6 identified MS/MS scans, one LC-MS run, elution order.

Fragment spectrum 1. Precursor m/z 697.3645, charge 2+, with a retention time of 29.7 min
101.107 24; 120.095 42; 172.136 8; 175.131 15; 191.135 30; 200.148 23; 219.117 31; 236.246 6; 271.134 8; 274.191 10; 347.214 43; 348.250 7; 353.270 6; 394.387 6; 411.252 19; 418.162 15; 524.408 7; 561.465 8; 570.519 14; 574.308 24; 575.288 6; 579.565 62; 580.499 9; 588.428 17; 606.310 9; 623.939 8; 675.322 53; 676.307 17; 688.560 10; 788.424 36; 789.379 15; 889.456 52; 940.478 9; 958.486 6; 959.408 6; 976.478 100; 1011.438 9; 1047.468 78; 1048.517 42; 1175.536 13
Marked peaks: 274.19 y2 +VR, 411.25 y3 +H, 574.31 y4 +Y, 219.12 b2 +FA
Peptide matches:
- FAQASTLTYHVR | 0.90
Chemical formula: C63H96N18O18
Monoisotopic mass: 1392.7150 Da
Bond coverage: 4 of 11

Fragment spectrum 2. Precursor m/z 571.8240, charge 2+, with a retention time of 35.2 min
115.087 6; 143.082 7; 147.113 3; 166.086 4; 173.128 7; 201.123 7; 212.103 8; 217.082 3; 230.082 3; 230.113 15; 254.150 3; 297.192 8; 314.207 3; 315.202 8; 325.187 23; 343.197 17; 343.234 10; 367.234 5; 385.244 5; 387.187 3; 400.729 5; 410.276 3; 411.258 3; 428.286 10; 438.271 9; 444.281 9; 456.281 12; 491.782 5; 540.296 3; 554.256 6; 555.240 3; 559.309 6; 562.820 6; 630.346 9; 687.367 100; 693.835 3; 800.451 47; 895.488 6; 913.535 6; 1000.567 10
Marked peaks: 147.11 y1 +K, 343.23 y3 +PV, 444.28 y4 +T, 559.31 y5 +D, 630.35 y6 +A, 687.37 y7 +G, 800.45 y8 +L, 400.73 y8++, 913.54 y9 +L, 1000.57 y10 +S, 143.08 b2 +AA, 230.11 b3 +S, 343.20 b4 +L, 456.28 b5 +L, 491.78 y10-H2O++, 212.10 b3-H2O, 325.19 b4-H2O, 438.27 b5-H2O, 115.09 a2, 315.20 a4, 428.29 a5, 562.82 prec-H2O++, 173.13 SL-CO internal, 201.12 SL internal, 217.08 DT internal, 314.21 SLL internal, 385.24 ASLL internal
Peptide matches:
- AASLLGADTPVK | 0.99
Chemical formula: C50H87N13O17
Monoisotopic mass: 1141.6343 Da
Bond coverage: 9 of 11

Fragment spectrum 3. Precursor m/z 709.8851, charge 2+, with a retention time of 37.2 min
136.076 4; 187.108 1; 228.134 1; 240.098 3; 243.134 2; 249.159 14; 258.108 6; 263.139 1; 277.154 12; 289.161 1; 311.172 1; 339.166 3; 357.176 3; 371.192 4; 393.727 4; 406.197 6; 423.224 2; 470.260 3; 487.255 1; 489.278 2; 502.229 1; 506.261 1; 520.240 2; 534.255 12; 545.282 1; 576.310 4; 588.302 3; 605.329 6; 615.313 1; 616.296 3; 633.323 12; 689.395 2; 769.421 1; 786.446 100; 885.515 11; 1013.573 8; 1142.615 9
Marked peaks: 289.16 y2 +NR, 489.28 y4 +TV, 576.31 y5 +S, 689.40 y6 +L, 786.45 y7 +P, 393.73 y7++, 885.52 y8 +V, 1013.57 y9 +Q, 1142.62 y10 +E, 277.15 b2 +YL, 406.20 b3 +E, 534.26 b4 +Q, 633.32 b5 +V, 769.42 y7-NH3, 615.31 b5-H2O, 616.30 b5-NH3, 249.16 a2, 506.26 a4, 605.33 a5, 228.13 QV internal, 240.10 EQ-H2O internal, 243.13 LE internal, 258.11 EQ internal, 339.17 EQV-H2O internal, 357.18 EQV internal, 371.19 LEQ internal, 470.26 LEQV internal, 136.08 Imm-Y
Peptide matches:
- YLEQVPLSTVNR | 0.99
Chemical formula: C63H103N17O20
Monoisotopic mass: 1417.7565 Da
Bond coverage: 8 of 11

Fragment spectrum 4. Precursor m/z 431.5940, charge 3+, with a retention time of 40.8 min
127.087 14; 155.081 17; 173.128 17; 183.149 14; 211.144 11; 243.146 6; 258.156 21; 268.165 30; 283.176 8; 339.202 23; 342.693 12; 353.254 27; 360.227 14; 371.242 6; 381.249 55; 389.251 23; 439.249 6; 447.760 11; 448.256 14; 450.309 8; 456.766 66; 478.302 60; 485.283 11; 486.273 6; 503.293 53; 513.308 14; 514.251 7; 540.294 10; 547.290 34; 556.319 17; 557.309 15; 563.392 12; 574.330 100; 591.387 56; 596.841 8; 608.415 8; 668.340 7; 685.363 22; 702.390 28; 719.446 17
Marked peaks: 389.25 y3 +LTR, 503.29 y4 +N, 574.33 y5 +A, 702.39 y6 +Q, 456.77 y8++ +PL, 513.31 y9++ +L, 155.08 b2 +GP, 268.17 b3 +I, 381.25 b4 +L, 478.30 b5 +P, 591.39 b6 +L, 719.45 b7 +Q, 258.16 y2-H2O, 371.24 y3-H2O, 485.28 y4-H2O, 243.15 y4-H2O++, 556.32 y5-H2O, 557.31 y5-NH3, 685.36 y6-NH3, 342.69 y6-H2O++, 447.76 y8-H2O++, 448.26 y8-NH3++, 127.09 a2, 353.25 a4, 450.31 a5, 563.39 a6, 183.15 PI-CO internal, 211.14 PI internal, 339.20 PLQ internal
Peptide matches:
- GPILPLQANLTR | 0.99
Chemical formula: C58H101N17O16
Monoisotopic mass: 1291.7612 Da
Bond coverage: 8 of 11

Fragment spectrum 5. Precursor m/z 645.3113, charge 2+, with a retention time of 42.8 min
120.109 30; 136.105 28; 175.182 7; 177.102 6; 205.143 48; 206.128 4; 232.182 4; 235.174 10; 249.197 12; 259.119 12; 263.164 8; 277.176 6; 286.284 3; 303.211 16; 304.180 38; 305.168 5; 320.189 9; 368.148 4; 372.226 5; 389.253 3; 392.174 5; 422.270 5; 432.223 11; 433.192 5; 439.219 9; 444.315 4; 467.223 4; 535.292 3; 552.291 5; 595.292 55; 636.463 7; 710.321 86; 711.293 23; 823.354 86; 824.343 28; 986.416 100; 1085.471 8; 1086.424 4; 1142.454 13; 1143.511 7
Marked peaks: 432.22 y4, 595.29 y5 +Y, 710.32 y6 +D, 467.22 b4, 177.10 a2
Peptide matches:
- FGVYLDYEAGR | 0.90
Chemical formula: C60H84N14O18
Monoisotopic mass: 1288.6088 Da
Bond coverage: 4 of 10

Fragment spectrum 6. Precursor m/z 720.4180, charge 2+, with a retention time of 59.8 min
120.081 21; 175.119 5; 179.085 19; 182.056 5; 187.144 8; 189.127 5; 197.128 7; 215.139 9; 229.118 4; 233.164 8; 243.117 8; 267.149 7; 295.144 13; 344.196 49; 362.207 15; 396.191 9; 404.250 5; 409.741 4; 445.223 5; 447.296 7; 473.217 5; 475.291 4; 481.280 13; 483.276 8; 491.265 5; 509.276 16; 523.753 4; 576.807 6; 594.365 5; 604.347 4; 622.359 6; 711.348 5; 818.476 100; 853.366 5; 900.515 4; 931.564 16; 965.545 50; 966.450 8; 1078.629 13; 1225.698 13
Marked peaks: 818.48 y7, 409.74 y7++, 965.55 y8 +F, 483.28 y8++, 1078.63 y9 +I, 1225.70 y10 +F, 215.14 b2 +IT, 362.21 b3 +F, 475.29 b4 +I, 622.36 b5 +F, 197.13 b2-H2O, 344.20 b3-H2O, 604.35 b5-H2O, 187.14 a2, 447.30 a4, 594.37 a5, 509.28 TFIF internal, 120.08 Imm-F
Peptide matches:
- ITFIFNLVFTPK | 0.90
Chemical formula: C73H110N14O16
Monoisotopic mass: 1438.8224 Da
Bond coverage: 4 of 11

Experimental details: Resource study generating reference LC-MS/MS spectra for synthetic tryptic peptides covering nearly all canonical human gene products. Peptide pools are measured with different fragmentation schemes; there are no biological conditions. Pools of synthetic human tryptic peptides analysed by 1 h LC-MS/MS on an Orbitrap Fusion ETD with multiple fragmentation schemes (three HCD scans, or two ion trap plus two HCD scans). The sample: run type: standard. MS/MS fragmentation: HCD. These are synthetic peptides, not a digest.